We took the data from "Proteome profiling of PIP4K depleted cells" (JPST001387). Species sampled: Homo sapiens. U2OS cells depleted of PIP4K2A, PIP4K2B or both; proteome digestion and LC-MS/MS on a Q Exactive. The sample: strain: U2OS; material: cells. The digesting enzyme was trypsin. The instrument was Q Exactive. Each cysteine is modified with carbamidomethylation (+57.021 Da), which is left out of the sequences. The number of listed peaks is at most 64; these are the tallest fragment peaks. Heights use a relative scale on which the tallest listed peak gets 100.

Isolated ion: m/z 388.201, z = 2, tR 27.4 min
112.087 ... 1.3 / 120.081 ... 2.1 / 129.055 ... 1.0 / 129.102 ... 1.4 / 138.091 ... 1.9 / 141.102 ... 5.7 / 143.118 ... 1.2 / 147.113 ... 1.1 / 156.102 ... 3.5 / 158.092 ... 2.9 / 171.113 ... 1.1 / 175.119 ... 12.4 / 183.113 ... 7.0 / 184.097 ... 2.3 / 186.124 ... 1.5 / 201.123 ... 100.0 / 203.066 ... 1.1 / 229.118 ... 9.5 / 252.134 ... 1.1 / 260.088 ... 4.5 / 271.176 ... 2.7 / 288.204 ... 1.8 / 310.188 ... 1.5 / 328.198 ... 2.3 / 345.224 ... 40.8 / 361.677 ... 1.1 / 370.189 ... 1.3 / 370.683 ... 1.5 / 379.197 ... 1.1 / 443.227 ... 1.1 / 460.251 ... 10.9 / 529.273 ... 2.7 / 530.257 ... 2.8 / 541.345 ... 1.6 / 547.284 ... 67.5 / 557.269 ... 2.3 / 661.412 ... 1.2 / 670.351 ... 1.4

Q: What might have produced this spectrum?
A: DLSDGLR (almost certain, 99%)

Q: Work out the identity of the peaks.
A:
mz,ion
201.123,a2
547.284,y5
345.224,y3
175.119,y1
460.251,y4
229.118,b2
260.088,int SDG
158.092,y1-NH3
530.257,y5-NH3
271.176,y2-NH3
529.273,y5-H2O
328.198,y3-NH3
288.204,y2
112.087,imm R-NH3
143.118,int GL-CO
203.066,int SD
443.227,y4-NH3
171.113,int GL
379.197,parent-H2O(2+)

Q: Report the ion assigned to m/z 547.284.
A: Peak at m/z 547.284, assigned y5: the last 5 residues (SDGLR), charge 1+.

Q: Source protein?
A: Filamin-A (FLNA, P21333), residues 70 to 76; number of other genes with the same peptide: 2.

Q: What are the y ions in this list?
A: y1, y2, y3, y4 and y5.